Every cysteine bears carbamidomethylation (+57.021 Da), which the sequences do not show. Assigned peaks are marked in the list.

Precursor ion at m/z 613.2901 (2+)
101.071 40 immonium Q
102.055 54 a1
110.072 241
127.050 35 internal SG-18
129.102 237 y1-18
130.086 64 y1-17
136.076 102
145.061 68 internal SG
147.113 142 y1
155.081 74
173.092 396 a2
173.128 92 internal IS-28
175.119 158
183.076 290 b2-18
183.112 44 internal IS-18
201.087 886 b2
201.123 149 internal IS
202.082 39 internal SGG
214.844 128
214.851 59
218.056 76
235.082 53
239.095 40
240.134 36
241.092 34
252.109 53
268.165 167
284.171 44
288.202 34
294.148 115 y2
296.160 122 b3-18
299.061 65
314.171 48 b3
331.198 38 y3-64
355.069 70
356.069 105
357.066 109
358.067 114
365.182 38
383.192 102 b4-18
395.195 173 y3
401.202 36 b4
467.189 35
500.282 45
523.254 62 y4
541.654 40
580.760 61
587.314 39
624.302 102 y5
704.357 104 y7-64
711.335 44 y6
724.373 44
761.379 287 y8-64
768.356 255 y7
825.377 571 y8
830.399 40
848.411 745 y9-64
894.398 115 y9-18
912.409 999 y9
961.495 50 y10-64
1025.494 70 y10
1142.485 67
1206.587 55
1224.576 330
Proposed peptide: EAISGGSTQTM(ox)K (confidence 99%)
PTMs: oxidation on M11 | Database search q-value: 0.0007 | Neutral mass: 1224.566 Da | Residues whose order the peaks leave open: E1-A2

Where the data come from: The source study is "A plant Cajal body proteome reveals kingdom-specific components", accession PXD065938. This sample is of Nicotiana benthamiana origin. Proteins were subjected to digestion with trypsin. The peak lists were processed by MaxQuant, which moves fragments of known charge to their 1+ m/z.